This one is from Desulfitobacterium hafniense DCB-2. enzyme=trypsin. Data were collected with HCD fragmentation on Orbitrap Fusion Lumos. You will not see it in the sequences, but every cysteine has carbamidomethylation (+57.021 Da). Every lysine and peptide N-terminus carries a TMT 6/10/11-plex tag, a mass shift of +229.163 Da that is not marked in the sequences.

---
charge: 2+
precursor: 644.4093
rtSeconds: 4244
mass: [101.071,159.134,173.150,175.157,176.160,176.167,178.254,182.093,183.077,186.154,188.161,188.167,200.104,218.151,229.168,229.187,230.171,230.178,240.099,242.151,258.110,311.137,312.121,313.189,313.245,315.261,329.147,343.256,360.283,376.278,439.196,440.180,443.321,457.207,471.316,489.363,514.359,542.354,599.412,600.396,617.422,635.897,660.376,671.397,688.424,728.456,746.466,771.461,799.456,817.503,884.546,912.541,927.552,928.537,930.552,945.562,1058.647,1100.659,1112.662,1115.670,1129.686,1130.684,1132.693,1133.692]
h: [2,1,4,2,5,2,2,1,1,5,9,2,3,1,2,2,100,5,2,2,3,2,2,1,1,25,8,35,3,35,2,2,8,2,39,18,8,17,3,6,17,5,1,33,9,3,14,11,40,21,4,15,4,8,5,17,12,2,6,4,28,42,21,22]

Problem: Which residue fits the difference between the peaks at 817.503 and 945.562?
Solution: The match is glutamine (Q): gap 128.059, residue mass 128.059.

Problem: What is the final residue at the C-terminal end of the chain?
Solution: Residue: lysine (K).

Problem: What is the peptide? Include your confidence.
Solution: LQAEQIK
ID confidence: firm, 99%
Could also be: none close

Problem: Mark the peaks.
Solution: imm(Q) 101.071 | internal QA 200.104 | whole tag 230.171 | internal EQ-H2O 240.099 | internal QI 242.151 | internal EQ 258.110 | internal QAE-H2O 311.137 | a_1 315.261 | internal QAE 329.147 | b_1 343.256 | y_1 376.278 | a_2 443.321 | internal QAEQ 457.207 | b_2 471.316 | y_2 489.363 | a_3 514.359 | b_3 542.354 | y_3-H2O 599.412 | y_3-NH3 600.396 | y_3 617.422 | precursor-NH3²⁺ 635.897 | b_4 671.397 | y_4-H2O 728.456 | y_4 746.466 | a_5 771.461 | b_5 799.456 | y_5 817.503 | a_6 884.546 | b_6 912.541 | y_6-H2O 927.552 | y_6-NH3 928.537 | y_6 945.562

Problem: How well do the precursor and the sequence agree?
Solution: The calculated value is m/z 644.4055, and the resulting error is +5.9 ppm.